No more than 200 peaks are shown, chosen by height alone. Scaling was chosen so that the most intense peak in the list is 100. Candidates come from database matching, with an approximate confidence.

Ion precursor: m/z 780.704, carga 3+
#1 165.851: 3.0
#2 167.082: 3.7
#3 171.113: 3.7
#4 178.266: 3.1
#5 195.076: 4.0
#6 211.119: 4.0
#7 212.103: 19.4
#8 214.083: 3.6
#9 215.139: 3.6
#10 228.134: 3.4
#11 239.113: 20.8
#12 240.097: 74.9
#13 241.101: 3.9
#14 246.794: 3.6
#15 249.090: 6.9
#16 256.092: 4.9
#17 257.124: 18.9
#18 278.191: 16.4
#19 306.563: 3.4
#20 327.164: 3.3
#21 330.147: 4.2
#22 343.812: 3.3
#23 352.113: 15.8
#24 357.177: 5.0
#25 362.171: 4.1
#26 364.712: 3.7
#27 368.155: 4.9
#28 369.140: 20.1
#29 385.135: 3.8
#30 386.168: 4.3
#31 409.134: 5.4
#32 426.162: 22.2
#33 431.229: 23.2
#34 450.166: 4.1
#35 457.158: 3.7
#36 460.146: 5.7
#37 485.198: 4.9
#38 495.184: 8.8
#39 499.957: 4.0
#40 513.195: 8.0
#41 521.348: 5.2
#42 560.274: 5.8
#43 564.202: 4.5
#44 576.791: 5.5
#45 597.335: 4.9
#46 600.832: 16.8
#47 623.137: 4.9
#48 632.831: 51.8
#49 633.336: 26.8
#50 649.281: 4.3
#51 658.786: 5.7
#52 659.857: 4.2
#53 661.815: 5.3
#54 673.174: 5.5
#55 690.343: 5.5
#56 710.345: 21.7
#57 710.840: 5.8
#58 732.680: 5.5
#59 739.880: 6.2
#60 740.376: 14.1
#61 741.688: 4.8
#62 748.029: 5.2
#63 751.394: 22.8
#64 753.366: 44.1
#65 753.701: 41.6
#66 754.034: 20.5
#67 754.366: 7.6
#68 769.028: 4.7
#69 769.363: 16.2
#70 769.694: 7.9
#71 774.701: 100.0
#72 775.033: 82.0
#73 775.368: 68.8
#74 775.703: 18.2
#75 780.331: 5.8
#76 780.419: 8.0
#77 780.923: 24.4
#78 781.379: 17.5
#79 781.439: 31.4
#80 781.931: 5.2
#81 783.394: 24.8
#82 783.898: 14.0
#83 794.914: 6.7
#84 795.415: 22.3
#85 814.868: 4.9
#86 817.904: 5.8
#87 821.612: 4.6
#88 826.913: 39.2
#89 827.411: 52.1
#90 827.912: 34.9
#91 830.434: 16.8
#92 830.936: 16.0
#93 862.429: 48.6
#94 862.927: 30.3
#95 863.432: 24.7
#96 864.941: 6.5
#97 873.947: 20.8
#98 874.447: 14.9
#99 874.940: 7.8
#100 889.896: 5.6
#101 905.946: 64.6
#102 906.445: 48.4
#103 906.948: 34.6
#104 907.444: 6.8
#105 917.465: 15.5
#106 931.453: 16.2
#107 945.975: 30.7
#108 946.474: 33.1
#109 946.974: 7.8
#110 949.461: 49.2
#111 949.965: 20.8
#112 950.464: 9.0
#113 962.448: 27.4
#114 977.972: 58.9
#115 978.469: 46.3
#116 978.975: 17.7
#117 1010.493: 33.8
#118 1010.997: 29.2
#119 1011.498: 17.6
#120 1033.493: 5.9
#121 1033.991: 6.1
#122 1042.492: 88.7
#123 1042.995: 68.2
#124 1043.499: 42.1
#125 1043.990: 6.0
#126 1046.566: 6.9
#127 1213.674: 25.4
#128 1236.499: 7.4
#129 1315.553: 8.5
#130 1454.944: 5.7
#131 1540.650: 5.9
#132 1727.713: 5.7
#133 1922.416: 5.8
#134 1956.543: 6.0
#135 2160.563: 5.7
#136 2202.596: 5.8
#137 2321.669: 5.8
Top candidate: QQEGSSASSVDLGQM[Oxidation]FINNRR
Reliability: confident
Runners-up: none
PTMs: oxidation on M15
Chemical formula: C94H154N32O36S
Share of listed intensity explained: 70%
Backbone bonds with an ion: 10 of 20
Order not shown by the fragments: L12-R21
Peak identities:
- y10++, 632.831
- y11++, 690.343
- y12++, 739.880
- y13++, 783.394
- y14++, 826.913
- y15++, 862.429
- y16++, 905.946
- y17++, 949.461
- y18++, 977.972
- y19++, 1042.492
- b2, 257.124
- b3, 386.168
- y10-CH4SO++, 600.832
- y13-CH4SO++, 751.394
- y14-CH4SO++, 794.914
- y14-H2O++, 817.904
- y15-CH4SO++, 830.434
- y16-CH4SO++, 873.947
- y17-CH4SO++, 917.465
- y18-CH4SO++, 945.975
- y19-CH4SO++, 1010.493
- y19-H2O++, 1033.493
- b2-H2O, 239.113
- b2-NH3, 240.097
- b3-H2O, 368.155
- b3-NH3, 369.140
- b4-NH3, 426.162
- b5-NH3, 513.195
- prec-H2O+++, 774.701
- internal-LG, 171.113
- internal-IN, 228.134
- b2-NH3 M+1, 241.101
- y10++ M+1, 633.336
- prec-H2O+++ M+1, 775.033
- prec-H2O+++ M+2, 775.368
- prec-H2O+++ M+3, 775.703
- y13++ M+1, 783.898
- y14++ M+1, 827.411
- y14++ M+2, 827.912
- y15-CH4SO++ M+1, 830.936
- y15++ M+1, 862.927
- y15++ M+2, 863.432
- y16-CH4SO++ M+1, 874.447
- y16++ M+1, 906.445
- y16++ M+2, 906.948
- y16++ M+3, 907.444
- y18-CH4SO++ M+1, 946.474
- y18-CH4SO++ M+2, 946.974
- y17++ M+1, 949.965
- y17++ M+2, 950.464
- y18++ M+1, 978.469
- y18++ M+2, 978.975
- y19-CH4SO++ M+1, 1010.997
- y19-CH4SO++ M+2, 1011.498
- y19-H2O++ M+1, 1033.991
- y19++ M+1, 1042.995
- y19++ M+2, 1043.499

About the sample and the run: organism=Homo sapiens. Sample conditions: strain: A549; material: cells; treatment: TNF-alpha; extract: FLAG-TNF receptor complex pull-down, in-gel digestion; method: SILAC labelling; fraction: 1. Digested with trypsin. The fragmentation method was HCD.